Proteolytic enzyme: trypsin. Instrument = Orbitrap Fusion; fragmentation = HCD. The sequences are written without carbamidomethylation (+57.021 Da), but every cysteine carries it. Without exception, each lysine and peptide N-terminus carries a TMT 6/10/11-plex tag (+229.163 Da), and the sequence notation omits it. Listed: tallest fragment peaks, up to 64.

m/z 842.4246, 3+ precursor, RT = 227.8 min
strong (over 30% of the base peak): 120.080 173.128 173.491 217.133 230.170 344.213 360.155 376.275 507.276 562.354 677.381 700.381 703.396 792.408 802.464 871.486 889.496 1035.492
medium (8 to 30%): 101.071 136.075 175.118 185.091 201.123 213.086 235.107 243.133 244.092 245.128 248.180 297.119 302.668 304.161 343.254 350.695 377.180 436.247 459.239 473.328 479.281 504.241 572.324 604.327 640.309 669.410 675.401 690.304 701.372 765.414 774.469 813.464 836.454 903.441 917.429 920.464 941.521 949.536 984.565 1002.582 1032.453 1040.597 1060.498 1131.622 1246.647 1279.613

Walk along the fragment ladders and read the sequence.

Charge 3+ and m/z 842.4246 put the neutral mass of the precursor at 2524.252 Da.

y ladder as read from the C-terminus, with water plus a proton (19.018) as the base:
y1 376.275: +357.257 = K(+229.16)
y2 562.354: +186.079 = W
y3 677.381: +115.027 = D
y4 792.408: +115.027 = D
y5 920.464: +128.056 = Q
y6 1035.492: +115.028 = D
y8 1279.613: +244.121 = possibly F + P, or L/I + M
Taking the last y ion from MH+ leaves 1245.65 = an unresolved gap

b-ion series, N-terminus onward, starting at 1.007 (a proton):
b1 344.213: +343.206 = N with the terminal +229.16
b2 507.276: +163.063 = Y
b3 604.327: +97.051 = P
b4 703.396: +99.069 = V
b5 802.464: +99.068 = V
b6 889.496: +87.032 = S
b7 1002.582: +113.086 = L/I
b8 1131.622: +129.040 = E
b9 1246.647: +115.025 = D

So far the sequence reads NYPVVSLED[244.121 Da]DQDDWK, with masses in place of the unread parts. Each L may be isoleucine.

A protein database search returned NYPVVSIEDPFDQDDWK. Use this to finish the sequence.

244.121 Da is PF, whose residues add up to 244.121.
Calculated mass 2524.253 Da; observed 2524.252 Da.

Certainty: almost certain, 99%
Peaks accounted for: 101.071 (immonium Q), 120.080 (immonium F), 136.075 (immonium Y), 173.128 (int. SI-CO), 185.091 (int. DP-CO), 201.123 (int. SI), 213.086 (int. DP), 217.133 (int. PF-CO), 230.170 (intact tag), 243.133 (int. IE), 244.092 (int. DQ), 245.128 (int. PF), 344.213 (b1), 360.155 (int. DPF), 376.275 (y1), 479.281 (a2), 507.276 (b2), 562.354 (y2), 604.327 (b3), 640.309 (y8²⁺), 675.401 (a4), 677.381 (y3), 703.396 (b4), 774.469 (a5), 792.408 (y4), 802.464 (b5), 871.486 (b6-H2O), 889.496 (b6), 903.441 (y5-NH3), 920.464 (y5), 984.565 (b7-H2O), 1002.582 (b7), 1035.492 (y6), 1131.622 (b8), 1246.647 (b9), 1279.613 (y8)